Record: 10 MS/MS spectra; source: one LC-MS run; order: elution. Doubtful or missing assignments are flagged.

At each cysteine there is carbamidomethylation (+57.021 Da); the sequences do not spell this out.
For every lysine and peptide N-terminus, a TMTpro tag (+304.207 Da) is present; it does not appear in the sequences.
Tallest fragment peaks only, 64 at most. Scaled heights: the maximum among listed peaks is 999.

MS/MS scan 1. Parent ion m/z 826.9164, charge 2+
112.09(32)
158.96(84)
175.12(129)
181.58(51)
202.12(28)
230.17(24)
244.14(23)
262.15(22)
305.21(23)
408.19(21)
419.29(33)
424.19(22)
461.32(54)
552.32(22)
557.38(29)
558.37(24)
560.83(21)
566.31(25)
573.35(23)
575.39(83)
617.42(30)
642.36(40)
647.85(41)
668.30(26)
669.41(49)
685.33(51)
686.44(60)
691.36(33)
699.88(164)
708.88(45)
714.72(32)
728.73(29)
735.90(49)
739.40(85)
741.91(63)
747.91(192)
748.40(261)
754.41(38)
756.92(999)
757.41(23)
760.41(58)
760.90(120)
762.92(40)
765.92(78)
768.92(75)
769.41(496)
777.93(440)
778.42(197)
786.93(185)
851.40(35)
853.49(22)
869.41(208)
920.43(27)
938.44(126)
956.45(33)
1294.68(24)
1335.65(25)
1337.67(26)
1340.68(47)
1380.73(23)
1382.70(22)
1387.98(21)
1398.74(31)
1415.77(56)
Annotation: 175.12: y1, 262.15: y2, 685.33: y5, 869.41: y7, 461.32: b1, 617.42: b2, 244.14: y2-H2O, 408.19: y3-NH3, 668.30: y5-NH3, 851.40: y7-H2O, 938.44: y8-H3PO4, 686.44: b3-H3PO4, 1380.73: b9-H3PO4, 777.93: parent-H3PO4(2+), 424.19: internal-PYY, 112.09: immonium R-NH3, 305.21: cleaved tag
Suggested sequence: RRS[Phospho]PSPYYSR
Certainty: 0.98
Alternatives: n/a
Molecular formula: C63[13C]7H111N20[15N]2O22P
Explained intensity: 24%
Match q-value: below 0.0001

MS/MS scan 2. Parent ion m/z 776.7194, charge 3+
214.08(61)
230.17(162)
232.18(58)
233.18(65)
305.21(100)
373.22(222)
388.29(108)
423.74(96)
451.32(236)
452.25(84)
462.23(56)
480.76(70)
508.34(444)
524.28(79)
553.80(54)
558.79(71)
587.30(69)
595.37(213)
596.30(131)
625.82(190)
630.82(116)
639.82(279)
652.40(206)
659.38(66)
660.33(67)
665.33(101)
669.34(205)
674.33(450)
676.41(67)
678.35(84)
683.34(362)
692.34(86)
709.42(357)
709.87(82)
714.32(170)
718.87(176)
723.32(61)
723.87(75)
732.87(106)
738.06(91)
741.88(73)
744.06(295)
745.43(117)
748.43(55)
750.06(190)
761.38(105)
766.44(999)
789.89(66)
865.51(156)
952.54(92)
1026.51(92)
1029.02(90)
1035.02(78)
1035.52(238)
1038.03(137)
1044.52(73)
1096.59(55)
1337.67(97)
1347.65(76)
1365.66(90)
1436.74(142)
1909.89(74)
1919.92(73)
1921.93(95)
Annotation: 451.32: y1, 508.34: y2, 595.37: y3, 652.40: y4, 709.42: y5, 766.44: y6, 865.51: y7, 952.54: y8, 1096.59: y10, 676.41: b3, 748.43: y6-H2O, 659.38: b3-NH3, 745.43: b4-H3PO4, 373.22: b4-H3PO4(2+), 423.74: b5-H3PO4(2+), 452.25: b6-H3PO4(2+), 480.76: b7-H3PO4(2+), 524.28: b8-H3PO4(2+), 596.30: b10-H3PO4(2+), 639.82: b11-H3PO4(2+), 1365.66: b12-H3PO4, 683.34: b12-H3PO4(2+), 723.32: b12-H2O(2+), 732.87: b13-H3PO4(2+), 761.38: b14-H3PO4(2+), 789.89: b15-H3PO4(2+), 744.06: parent-H3PO4(3+), 305.21: cleaved tag
Suggested sequence: RTNS[Phospho]TGGSSGSSVGGGSGK
Certainty: 0.95
Alternatives: n/a
Molecular formula: C77[13C]14H157N26[15N]4O38P
Explained intensity: 56%
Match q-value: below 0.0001
Species: Homo sapiens

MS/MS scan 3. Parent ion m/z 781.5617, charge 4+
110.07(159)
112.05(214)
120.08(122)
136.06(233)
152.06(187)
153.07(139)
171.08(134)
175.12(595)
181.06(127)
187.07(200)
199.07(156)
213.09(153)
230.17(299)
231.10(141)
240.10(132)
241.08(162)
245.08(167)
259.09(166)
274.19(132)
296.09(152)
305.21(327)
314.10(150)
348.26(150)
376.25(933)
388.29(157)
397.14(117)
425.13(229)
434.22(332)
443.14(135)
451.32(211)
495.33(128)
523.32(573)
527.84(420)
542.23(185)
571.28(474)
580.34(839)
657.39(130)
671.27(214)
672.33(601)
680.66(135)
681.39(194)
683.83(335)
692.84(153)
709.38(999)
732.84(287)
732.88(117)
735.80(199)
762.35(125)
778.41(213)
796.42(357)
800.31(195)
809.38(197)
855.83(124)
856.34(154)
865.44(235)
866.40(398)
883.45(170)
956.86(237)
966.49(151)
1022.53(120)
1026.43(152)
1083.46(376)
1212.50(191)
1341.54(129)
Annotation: 175.12: y1, 274.19: y2, 434.22: y3, 571.28: y4, 672.33: y5, 809.38: y6, 866.40: y7, 1026.43: y8, 1083.46: y9, 542.23: y9(2+), 1212.50: y10, 1341.54: y11, 671.27: y11(2+), 735.80: y12(2+), 800.31: y13(2+), 376.25: b1, 523.32: b2, 580.34: b3, 709.38: b4, 796.42: b5, 883.45: b6, 855.83: y14-H2O(2+), 956.86: y16-H3PO4(2+), 778.41: b5-H2O, 865.44: b6-H2O, 966.49: b7-H2O, 348.26: a1, 495.33: a2, 681.39: a4, 187.07: internal-GE, 213.09: internal-TE-H2O, 231.10: internal-TE, 241.08: internal-EE-H2O, 245.08: internal-DE, 259.09: internal-EE, 110.07: immonium H, 120.08: immonium F, 305.21: cleaved tag, 856.34: y14-H2O(2+) 13C
Suggested sequence: AFGESSTES[Phospho]DEEEEEGCGHTHCVR
Certainty: 0.95
Alternatives: n/a
Molecular formula: C115[13C]7H185N34[15N]2O54PS2
Explained intensity: 71%
Species: Homo sapiens

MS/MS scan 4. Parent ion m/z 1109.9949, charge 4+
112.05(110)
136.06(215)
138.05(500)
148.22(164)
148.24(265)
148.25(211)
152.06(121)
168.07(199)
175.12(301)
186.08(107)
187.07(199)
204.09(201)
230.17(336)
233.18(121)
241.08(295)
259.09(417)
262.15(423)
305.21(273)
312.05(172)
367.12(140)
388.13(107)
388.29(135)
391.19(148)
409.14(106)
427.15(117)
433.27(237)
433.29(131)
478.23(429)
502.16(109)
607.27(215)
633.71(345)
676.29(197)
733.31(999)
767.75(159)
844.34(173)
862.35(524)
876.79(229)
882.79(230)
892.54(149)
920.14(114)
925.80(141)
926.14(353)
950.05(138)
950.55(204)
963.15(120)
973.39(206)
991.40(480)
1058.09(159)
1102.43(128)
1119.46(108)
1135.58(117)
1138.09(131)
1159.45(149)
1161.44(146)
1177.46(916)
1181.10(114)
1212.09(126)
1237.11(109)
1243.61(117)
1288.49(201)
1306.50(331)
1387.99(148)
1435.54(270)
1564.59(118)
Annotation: 175.12: y1, 262.15: y2, 391.19: y3, 478.23: y4, 607.27: y5, 433.27: b1, 433.29: b2(2+), 892.54: b7(2+), 950.05: b8(2+), 633.71: b8(3+), 1058.09: b10(2+), 767.75: b12(3+), 882.79: b15(3+), 925.80: b16(3+), 676.29: y6-H3PO4, 733.31: y7-H3PO4, 862.35: y8-H3PO4, 991.40: y9-H3PO4, 1177.46: y11-H3PO4, 1306.50: y12-H3PO4, 1435.54: y13-H3PO4, 1564.59: y14-H3PO4, 187.07: internal-EG, 241.08: internal-EE-H2O, 259.09: internal-EE, 388.13: internal-EEE, 305.21: cleaved tag, 926.14: b16(3+) 13C, 950.55: b8(2+) 13C
Suggested sequence: QKIEKEDDSEGEESEEEEEGEEEGS[Phospho]ESESR
Certainty: 0.99
Alternatives: n/a
Molecular formula: C157[13C]21H282N39[15N]6O83P
Explained intensity: 61%
Species: Homo sapiens

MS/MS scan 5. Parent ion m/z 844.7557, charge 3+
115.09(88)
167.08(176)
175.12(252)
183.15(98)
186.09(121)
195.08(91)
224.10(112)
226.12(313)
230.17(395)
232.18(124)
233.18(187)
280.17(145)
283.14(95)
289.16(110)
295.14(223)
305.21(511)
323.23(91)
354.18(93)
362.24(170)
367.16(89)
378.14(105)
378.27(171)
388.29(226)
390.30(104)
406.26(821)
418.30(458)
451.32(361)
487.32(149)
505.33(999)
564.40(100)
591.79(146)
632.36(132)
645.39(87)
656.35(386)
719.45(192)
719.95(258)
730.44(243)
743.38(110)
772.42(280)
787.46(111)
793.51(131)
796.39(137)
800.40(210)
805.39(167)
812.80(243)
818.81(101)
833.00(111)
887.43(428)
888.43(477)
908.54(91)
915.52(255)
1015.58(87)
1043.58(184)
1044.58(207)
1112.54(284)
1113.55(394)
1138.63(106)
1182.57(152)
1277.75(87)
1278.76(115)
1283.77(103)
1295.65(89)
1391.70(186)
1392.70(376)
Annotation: 175.12: y1, 656.35: y5, 743.38: y6, 800.40: y7, 887.43: y8, 1112.54: y10, 418.30: b1, 505.33: b2, 730.44: b4, 787.46: b5, 915.52: b6, 1043.58: b7, 1391.70: y13-H3PO4, 487.32: b2-H2O, 390.30: a1, 1015.58: a7, 283.14: internal-PQG, 354.18: internal-QQP, 378.14: internal-PLS[Phospho], 305.21: cleaved tag, 888.43: y8 13C, 1044.58: b7 13C
Suggested sequence: LSPQGQQPLS[Phospho]PQSGSPQQQR
Certainty: 0.99
Alternatives: n/a
Molecular formula: C97[13C]7H172N31[15N]2O38P
Explained intensity: 43%
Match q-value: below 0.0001
Species: Homo sapiens

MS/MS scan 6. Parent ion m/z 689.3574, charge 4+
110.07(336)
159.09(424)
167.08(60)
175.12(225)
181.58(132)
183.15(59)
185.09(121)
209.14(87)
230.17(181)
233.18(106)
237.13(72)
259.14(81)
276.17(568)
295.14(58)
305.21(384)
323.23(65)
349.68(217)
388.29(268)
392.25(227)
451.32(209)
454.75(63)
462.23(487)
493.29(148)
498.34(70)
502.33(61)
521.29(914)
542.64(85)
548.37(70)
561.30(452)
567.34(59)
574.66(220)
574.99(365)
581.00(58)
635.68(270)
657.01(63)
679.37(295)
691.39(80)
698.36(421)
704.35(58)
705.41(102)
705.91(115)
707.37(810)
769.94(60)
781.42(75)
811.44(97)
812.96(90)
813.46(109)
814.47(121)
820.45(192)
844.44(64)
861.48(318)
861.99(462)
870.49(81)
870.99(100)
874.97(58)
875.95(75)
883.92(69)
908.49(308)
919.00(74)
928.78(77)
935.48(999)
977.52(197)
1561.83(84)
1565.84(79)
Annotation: 175.12: y1, 276.17: y2, 462.23: y4, 561.30: y5, 698.36: y6, 349.68: y6(2+), 811.44: y7, 908.49: y8, 454.75: y8(2+), 392.25: b1, 521.29: b2, 707.37: b3, 820.45: b4, 935.48: b5, 259.14: y2-NH3, 977.52: y9-H3PO4, 705.41: y10-H3PO4(2+), 812.96: y12-H3PO4(2+), 861.48: y13-H3PO4(2+), 919.00: y14-H3PO4(2+), 874.97: b10-H3PO4(2+), 493.29: a2, 679.37: a3, 167.08: internal-PS-H2O, 185.09: internal-PS, 209.14: internal-HV-CO, 237.13: internal-HV, 110.07: immonium H, 159.09: immonium W, 305.21: cleaved tag, 705.91: y10-H3PO4(2+) 13C, 813.46: y12-H3PO4(2+) 13C, 861.99: y13-H3PO4(2+) 13C
Suggested sequence: SEWLDPSQKS[Phospho]PLHVGETR
Certainty: 0.98
Alternatives: n/a
Molecular formula: C106[13C]14H191N28[15N]4O39P
Explained intensity: 74%
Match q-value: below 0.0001
Species: Homo sapiens

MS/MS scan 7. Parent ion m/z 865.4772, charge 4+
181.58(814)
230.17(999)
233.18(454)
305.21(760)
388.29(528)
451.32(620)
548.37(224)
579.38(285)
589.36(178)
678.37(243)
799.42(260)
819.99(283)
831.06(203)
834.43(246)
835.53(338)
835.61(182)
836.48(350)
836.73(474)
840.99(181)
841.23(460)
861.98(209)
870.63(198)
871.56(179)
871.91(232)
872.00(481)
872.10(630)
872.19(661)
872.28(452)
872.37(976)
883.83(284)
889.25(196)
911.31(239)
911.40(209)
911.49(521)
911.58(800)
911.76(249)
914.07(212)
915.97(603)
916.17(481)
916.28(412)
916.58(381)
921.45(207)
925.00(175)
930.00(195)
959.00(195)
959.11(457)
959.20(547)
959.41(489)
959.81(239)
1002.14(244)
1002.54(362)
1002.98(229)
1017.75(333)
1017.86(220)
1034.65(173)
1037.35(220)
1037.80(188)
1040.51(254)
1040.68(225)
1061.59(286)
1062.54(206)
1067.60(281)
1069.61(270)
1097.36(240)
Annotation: 451.32: y1, 579.38: y2, 836.48: y4, 819.99: y8(2+), 872.19: y14(3+), 678.37: b4, 834.43: b6-H3PO4, 1062.54: b8-H3PO4, 861.98: b11-H3PO4(2+), 840.99: parent-H3PO4(4+), 305.21: cleaved tag, 841.23: parent-H3PO4(4+) 13C
Suggested sequence: SASQS[Phospho]SLDKLDQELKEQQK
Certainty: 0.55
Alternatives: SASQSS[Phospho]LDKLDQELKEQQK (0.25); none of these (0.20)
Same sequence; the site is what is uncertain.

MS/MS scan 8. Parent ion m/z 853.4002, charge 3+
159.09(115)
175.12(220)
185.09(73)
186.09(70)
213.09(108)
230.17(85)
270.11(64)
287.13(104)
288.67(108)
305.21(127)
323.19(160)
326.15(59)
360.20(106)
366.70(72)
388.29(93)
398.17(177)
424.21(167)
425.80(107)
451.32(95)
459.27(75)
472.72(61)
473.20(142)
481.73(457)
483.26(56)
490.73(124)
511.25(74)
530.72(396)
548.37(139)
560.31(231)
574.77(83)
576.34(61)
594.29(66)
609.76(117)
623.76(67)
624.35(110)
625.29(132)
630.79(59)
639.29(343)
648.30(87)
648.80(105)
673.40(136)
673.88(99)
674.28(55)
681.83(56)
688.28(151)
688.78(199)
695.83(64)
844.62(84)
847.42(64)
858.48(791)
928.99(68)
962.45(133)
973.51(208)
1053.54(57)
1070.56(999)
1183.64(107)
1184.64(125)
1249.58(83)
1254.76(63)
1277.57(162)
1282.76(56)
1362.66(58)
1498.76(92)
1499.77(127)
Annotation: 175.12: y1, 360.20: y3, 459.27: y4, 560.31: y5, 673.40: y6, 858.48: y8, 973.51: y9, 1070.56: y10, 1183.64: y11, 1498.76: y13, 576.34: b2, 288.67: b2(2+), 473.20: b5(2+), 530.72: b6(2+), 623.76: b7(2+), 688.28: b8(2+), 1053.54: y10-NH3, 323.19: b3-H3PO4(2+), 366.70: b4-H3PO4(2+), 847.42: b5-H3PO4, 424.21: b5-H3PO4(2+), 962.45: b6-H3PO4, 481.73: b6-H3PO4(2+), 574.77: b7-H3PO4(2+), 1277.57: b8-H3PO4, 639.29: b8-H3PO4(2+), 695.83: b9-H3PO4(2+), 185.09: internal-PD-CO, 186.09: internal-GQ, 213.09: internal-PD, 270.11: internal-PDG, 398.17: internal-PDGQ, 511.25: internal-PDGQI, 159.09: immonium W, 305.21: cleaved tag, 688.78: b8(2+) 13C, 1184.64: y11 13C, 1499.77: y13 13C
Suggested sequence: RDS[Phospho]SDDWEIPDGQITVGQR
Certainty: 0.90
Alternatives: RDSS[Phospho]DDWEIPDGQITVGQR (0.05)
Same sequence; the site is what is uncertain.
Molecular formula: C98[13C]7H166N29[15N]2O41P
Explained intensity: 76%
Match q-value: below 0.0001
Species: Homo sapiens

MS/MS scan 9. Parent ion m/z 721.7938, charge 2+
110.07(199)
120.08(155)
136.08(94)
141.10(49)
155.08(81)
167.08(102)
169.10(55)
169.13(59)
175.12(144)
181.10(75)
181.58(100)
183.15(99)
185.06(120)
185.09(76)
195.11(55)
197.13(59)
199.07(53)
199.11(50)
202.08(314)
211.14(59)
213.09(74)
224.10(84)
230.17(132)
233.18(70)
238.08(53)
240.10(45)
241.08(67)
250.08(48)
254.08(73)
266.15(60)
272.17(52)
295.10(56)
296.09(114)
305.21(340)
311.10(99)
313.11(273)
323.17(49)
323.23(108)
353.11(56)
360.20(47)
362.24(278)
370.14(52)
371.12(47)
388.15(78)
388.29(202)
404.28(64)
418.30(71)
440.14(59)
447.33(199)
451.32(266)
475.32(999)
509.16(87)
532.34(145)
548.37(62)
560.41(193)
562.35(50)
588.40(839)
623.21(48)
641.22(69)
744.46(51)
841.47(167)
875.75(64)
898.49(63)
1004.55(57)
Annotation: 362.24: b1, 475.32: b2, 588.40: b3, 202.08: y2-H3PO4, 388.15: y4-H3PO4, 744.46: b5-H3PO4, 447.33: a2, 560.41: a3, 305.21: cleaved tag
Suggested sequence: GIISS[Phospho]DGES[Phospho]N
Certainty: 0.50
Alternatives: GIIS[Phospho]SDGES[Phospho]N (0.45)
Same sequence; the site is what is uncertain.
Species: Homo sapiens

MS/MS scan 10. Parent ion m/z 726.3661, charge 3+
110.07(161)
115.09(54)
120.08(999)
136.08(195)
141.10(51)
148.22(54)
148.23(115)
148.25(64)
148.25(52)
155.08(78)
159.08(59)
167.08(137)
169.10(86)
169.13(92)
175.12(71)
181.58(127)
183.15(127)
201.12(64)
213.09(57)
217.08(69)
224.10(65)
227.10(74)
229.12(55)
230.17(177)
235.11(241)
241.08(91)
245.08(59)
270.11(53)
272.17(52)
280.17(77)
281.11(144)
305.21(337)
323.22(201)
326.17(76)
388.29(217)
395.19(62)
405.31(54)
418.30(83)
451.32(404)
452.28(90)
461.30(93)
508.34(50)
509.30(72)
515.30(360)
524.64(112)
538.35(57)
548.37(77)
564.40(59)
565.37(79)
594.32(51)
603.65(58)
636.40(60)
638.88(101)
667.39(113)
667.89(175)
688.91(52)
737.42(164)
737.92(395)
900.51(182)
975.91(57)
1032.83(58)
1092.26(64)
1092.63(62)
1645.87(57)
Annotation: 281.11: y2, 452.28: b1, 565.37: b2, 636.40: b3, 638.88: b8(2+), 667.39: b9(2+), 737.42: b11-H3PO4(2+), 326.17: internal-PLD, 120.08: immonium F, 305.21: cleaved tag, 667.89: b9(2+) 13C
Suggested sequence: FLALLREEGAS[Phospho]PLDFD
Certainty: 0.90
Alternatives: n/a
Molecular formula: C90[13C]7H151N20[15N]2O32P
Explained intensity: 29%
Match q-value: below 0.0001
Species: Homo sapiens

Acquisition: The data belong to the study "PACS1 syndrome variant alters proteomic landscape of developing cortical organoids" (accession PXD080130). This sample is of Homo sapiens origin. Experimental condition: material: cortical organoids. The proteins were cleaved with trypsin. Precursors were fragmented using HCD; instrument: Orbitrap Fusion Lumos.